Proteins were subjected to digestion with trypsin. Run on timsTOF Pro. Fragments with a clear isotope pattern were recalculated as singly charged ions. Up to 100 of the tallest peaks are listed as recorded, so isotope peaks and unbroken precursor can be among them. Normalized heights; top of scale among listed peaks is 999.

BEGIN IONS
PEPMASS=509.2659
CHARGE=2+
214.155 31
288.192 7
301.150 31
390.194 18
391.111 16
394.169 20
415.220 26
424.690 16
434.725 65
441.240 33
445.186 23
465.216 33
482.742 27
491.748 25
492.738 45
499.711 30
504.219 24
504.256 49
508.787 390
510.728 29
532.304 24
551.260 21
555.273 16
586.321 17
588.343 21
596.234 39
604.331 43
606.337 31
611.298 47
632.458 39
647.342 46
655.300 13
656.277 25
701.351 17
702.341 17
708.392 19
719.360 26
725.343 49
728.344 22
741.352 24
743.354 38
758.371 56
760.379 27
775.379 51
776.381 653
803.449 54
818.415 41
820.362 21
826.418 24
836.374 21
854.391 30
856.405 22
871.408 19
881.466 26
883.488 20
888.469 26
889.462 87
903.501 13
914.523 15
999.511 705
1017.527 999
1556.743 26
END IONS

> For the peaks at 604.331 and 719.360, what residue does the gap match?
The residue matching the gap of 115.029 is aspartate (D), residue mass 115.027.

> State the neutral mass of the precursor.
A neutral mass of 1016.517 Da follows from (m/z − 1.00728) × 2.

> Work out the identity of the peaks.
1017.527,parent
776.381,y6
889.462,y7
758.371,y6-H2O
725.343,b6-H2O
611.298,b5-NH3
604.331,y4
743.354,b6
214.155,a2
854.391,b7-NH3
719.360,y5
871.408,b7
390.194,y3
702.341,y5-NH3
701.351,y5-H2O
586.321,y4-H2O

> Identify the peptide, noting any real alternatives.
QIGDK(+86.04)DQK
Reliability: fairly confident

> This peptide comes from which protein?
Early endosome antigen 1 (Eea1, Q8BL66), residues 517 to 524.

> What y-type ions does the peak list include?
y3, y4, y5, y6 and y7.